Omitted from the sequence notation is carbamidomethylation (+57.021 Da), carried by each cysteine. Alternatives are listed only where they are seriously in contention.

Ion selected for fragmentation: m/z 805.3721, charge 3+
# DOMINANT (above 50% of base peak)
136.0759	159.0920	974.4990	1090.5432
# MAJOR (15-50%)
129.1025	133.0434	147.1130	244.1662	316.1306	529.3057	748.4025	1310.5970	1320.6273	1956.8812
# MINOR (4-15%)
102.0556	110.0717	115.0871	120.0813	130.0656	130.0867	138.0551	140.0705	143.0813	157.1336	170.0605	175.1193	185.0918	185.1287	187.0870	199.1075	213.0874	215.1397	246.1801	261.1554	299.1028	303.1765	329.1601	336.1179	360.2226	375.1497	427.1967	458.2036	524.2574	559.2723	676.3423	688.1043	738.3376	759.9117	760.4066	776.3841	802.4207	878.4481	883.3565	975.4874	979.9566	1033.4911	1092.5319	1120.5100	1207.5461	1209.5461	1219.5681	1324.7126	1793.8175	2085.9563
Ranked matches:
1) AAWEYTSDAVTEPDNSSTDKVK (0.90)
Modified residues: none; Elemental formula: C103H156N26O41; Calculated monoisotopic mass: 2413.0921 Da; Bonds covered: 10 of 21; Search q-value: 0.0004; Source protein: Signal peptide peptidase, putative (Tb03.48K5.650, Q582P4); Location: 285-306; Residues the ladder does not order: T6-V10, P13-D14, N15-K20
Interpreted peaks:
102.0556 → Imm-E
115.0871 → a2
129.1025 → y1-H2O
130.0867 → y1-NH3
136.0759 → Imm-Y
143.0813 → b2
147.1130 → y1
159.0920 → Imm-W
185.0918 → int. PD-CO
213.0874 → int. PD
246.1801 → y2
316.1306 → int. WE
329.1601 → b3
375.1497 → int. TSDA
458.2036 → b4
878.4481 → y8
975.4874 → y9-H2O
1090.5432 → y10
1207.5461 → precursor 2+
1219.5681 → y11
1320.6273 → y12
1793.8175 → y17
1956.8812 → y18
2085.9563 → y19

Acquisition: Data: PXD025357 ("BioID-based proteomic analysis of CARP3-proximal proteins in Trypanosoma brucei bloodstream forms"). The sample under study is from Trypanosoma brucei. The sample: material: cells; time: bloodstream form. Digested with trypsin. MS instrument: Q Exactive. Charge deconvolution was applied to those fragments whose charge was readable.